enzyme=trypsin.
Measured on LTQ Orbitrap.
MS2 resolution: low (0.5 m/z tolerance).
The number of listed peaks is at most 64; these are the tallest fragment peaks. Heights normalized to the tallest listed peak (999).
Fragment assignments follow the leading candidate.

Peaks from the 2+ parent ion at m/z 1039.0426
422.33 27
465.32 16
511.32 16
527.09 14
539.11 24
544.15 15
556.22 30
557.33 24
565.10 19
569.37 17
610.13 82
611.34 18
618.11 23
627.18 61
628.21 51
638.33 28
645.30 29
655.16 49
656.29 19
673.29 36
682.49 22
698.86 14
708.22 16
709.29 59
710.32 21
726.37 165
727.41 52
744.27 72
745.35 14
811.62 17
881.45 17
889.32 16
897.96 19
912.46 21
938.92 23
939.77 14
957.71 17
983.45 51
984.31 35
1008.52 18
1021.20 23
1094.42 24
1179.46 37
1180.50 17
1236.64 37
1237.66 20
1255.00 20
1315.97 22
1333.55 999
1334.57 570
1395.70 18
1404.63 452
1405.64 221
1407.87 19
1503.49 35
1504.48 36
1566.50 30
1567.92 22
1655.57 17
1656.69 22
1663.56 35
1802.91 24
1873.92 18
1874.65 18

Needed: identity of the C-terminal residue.
K (lysine).

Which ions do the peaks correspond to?
422.33: y4, 682.49: y6, 912.46: y8, 983.45: y9, 1179.46: y11, 1236.64: y12, 1333.55: y13, 1404.63: y14, 1663.56: y16, 938.92: y18(2+), 673.29: b6, 744.27: b7, 1094.42: b11, 1802.91: b17, 1873.92: b18, 556.22: b5-H2O, 655.16: b6-H2O, 726.37: b7-H2O, 645.30: a6, 610.13: y12-H2O(2+) or y12-NH3(2+), 745.35: b7 13C, 984.31: y9 13C, 1180.50: y11 13C, 1237.66: y12 13C, 1334.57: y13 13C, 1405.64: y14 13C

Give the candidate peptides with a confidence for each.
VTVNC[Carbamidomethyl]VAPGPVATELFFAGK, firm, 99%

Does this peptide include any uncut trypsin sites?
No missed cleavages.